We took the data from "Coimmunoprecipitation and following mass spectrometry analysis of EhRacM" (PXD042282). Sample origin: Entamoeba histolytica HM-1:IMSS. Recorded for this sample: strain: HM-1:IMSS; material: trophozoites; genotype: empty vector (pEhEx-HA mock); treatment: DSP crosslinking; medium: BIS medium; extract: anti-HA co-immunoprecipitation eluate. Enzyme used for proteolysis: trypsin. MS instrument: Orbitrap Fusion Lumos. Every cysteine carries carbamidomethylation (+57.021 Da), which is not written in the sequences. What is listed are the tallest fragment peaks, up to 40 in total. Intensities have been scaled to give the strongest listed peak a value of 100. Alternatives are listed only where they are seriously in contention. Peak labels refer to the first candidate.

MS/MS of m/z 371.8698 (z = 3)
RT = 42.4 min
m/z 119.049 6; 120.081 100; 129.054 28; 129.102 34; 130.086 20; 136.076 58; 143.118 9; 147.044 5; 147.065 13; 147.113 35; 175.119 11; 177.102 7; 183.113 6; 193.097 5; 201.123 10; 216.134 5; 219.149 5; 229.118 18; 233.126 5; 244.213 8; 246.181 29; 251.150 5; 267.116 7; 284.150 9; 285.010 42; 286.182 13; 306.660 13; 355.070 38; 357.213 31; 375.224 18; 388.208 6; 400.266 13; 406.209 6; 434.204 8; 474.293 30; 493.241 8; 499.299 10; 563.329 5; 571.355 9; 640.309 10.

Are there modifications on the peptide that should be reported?
None to report.

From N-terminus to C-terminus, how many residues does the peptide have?
Its length is 10 residues.

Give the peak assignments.
147.113 = y1+ +K, 246.181 = y2+ +V, 375.224 = y3+ +E, 474.293 = y4+ +V, 216.134 = b2+ +SK, 493.241 = b5+ +GYG, 640.309 = b6+ +F, 129.102 = y1-H2O+, 130.086 = y1-NH3+, 357.213 = y3-H2O+, 201.123 = internal-VE-CO, 229.118 = internal-VE, 406.209 = internal-KGYG, 120.081 = imm F, 136.076 = imm Y

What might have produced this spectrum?
1. SKGYGFVEVK (very strong)

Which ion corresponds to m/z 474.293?
At m/z 474.293 the ion is y4+, which denotes the last 4 residues (VEVK), charge 1+.

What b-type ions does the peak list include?
b2, b5 and b6.

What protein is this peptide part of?
Enhancer binding protein-2, putative (EHI_182670, C4LV48), residues 178 to 187.